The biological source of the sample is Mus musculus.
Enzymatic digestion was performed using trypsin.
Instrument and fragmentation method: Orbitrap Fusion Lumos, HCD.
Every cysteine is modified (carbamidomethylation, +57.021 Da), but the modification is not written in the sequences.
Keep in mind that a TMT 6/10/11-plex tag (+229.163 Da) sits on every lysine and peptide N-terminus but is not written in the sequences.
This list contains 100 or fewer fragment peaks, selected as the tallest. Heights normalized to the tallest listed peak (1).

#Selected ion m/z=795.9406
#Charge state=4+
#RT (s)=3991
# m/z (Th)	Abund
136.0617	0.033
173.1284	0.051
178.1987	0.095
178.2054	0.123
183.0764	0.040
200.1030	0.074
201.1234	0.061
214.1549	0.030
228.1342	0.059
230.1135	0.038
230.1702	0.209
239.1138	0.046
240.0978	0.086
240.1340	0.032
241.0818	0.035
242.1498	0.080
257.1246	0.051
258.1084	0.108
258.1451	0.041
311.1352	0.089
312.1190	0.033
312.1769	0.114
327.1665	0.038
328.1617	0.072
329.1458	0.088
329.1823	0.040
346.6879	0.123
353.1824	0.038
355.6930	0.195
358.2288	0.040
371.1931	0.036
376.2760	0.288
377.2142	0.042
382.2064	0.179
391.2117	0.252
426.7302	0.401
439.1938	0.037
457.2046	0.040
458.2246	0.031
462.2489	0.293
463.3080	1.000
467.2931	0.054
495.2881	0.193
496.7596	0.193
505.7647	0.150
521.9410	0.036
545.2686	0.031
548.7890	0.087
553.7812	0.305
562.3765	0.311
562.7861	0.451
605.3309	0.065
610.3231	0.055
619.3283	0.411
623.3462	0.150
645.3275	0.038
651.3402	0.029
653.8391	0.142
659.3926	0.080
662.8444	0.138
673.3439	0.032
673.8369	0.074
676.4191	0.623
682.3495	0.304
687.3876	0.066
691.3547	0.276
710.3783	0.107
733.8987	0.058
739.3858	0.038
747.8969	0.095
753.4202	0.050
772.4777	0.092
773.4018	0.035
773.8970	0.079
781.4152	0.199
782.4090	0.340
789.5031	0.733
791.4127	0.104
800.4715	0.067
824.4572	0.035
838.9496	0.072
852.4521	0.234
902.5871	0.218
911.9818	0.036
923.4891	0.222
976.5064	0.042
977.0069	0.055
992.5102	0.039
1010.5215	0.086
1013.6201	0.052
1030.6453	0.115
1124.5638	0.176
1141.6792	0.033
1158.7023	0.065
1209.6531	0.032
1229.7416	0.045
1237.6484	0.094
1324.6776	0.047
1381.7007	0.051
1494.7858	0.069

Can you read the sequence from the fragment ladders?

The precursor m/z of 795.9406 at charge 4+ translates to a neutral mass of 3179.733 Da.

Starting from water plus a proton (19.018), the y series reads from the C-terminus:
y1 376.2760: +357.2582 = K(+229.16)
y2 463.3080: +87.0320 = S
y3 562.3765: +99.0685 = V
y4 676.4191: +114.0426 = N
y5 789.5031: +113.0840 = L/I
y6 902.5871: +113.0840 = L/I
y7 1030.6453: +128.0582 = Q
y8 1158.7023: +128.0570 = Q
y9 1229.7416: +71.0393 = A
Gap between the last y ion and the whole peptide (MH+): 1951.00 = a gap that this step does not resolve

With a proton (1.007) as the starting point, the b ladder from the N-terminus reads:
b? 358.2288: +357.2215 = a gap, perhaps Q, or A + G, after taking off the terminal +229.16
b? 495.2881: +137.0593 = H
b? 623.3462: +128.0581 = Q
b? 710.3783: +87.0321 = S
b? 781.4152: +71.0369 = A
b? 852.4521: +71.0369 = A
b? 923.4891: +71.0370 = A
b? 1010.5215: +87.0324 = S
b? 1124.5638: +114.0423 = N
b? 1237.6484: +113.0846 = L/I
b? 1324.6776: +87.0292 = S
b? 1381.7007: +57.0231 = G
b? 1494.7858: +113.0851 = L/I

b 1494.7858 plus y 1229.7416 differs from the neutral mass plus two protons by 457.22 = a gap that this step does not resolve

These steps get as far as [357.2215]HQSAAASNLSGL[457.22]AQQLLNVSK, leaving the gaps open. L is written for L/I.

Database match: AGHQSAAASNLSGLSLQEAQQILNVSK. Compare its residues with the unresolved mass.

357.2215 Da is (+229.16)-AG, whose residues add up to 357.222.
457.22 Da is SLQE, whose residues add up to 457.217.
Total: 3179.730 Da calculated, 3179.733 Da from the precursor.

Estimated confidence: firm
Peak labels: {"463.3080": "y2", "789.5031": "y5", "676.4191": "y4", "562.7861": "b10 2+", "619.3283": "b11 2+", "426.7302": "b7 2+", "782.4090": "b15-H2O 2+", "562.3765": "y3", "553.7812": "b10-H2O 2+", "682.3495": "b13-H2O 2+", "462.2489": "b8 2+", "376.2760": "y1", "691.3547": "b13 2+", "391.2117": "b6 2+", "852.4521": "b7", "923.4891": "b8", "902.5871": "y6", "230.1702": "cleaved tag", "781.4152": "b6", "355.6930": "b5 2+", "495.2881": "b3", "496.7596": "b9-H2O 2+", "382.2064": "b6-H2O 2+", "1124.5638": "b10", "505.7647": "b9 2+", "623.3462": "b4", "653.8391": "b12-H2O 2+", "662.8444": "b12 2+", "346.6879": "b5-H2O 2+", "1030.6453": "y7", "312.1769": "b4 2+", "258.1084": "int(QE)", "710.3783": "b5", "791.4127": "b15 2+", "747.8969": "b14 2+", "1237.6484": "b11", "772.4777": "y5-NH3", "311.1352": "int(QEA-H2O)", "329.1458": "int(QEA)", "1010.5215": "b9", "240.0978": "int(QE-H2O)", "659.3926": "y4-NH3", "242.1498": "int(LQ)", "200.1030": "int(AQ)", "328.1617": "int(AQQ)", "838.9496": "b16-H2O 2+", "1494.7858": "b14", "800.4715": "y12 2+", "605.3309": "b4-H2O", "1158.7023": "y8", "201.1234": "int(LS)", "228.1342": "int(NL)", "610.3231": "b11-H2O 2+", "977.0069": "b18 2+ 13C", "467.2931": "a3", "1013.6201": "y7-NH3", "173.1284": "int(LS-CO)", "1381.7007": "b13", "257.1246": "int(QQ)", "753.4202": "a6", "1324.6776": "b12", "1229.7416": "y9", "976.5064": "b18 2+", "258.1451": "int(LSG)", "457.2046": "int(QEAQ)", "329.1823": "int(SLQ)", "358.2288": "b2", "992.5102": "b9-H2O", "353.1824": "int(LQE-H2O)", "230.1135": "int(SAA)", "739.3858": "b14-NH3 2+", "911.9818": "b17 2+", "371.1931": "int(LQE)", "824.4572": "a7", "1141.6792": "y8-NH3", "240.1340": "int(LSG-H2O)", "1209.6531": "a11", "458.2246": "int(SLQE)", "214.1549": "int(LQ-CO)"}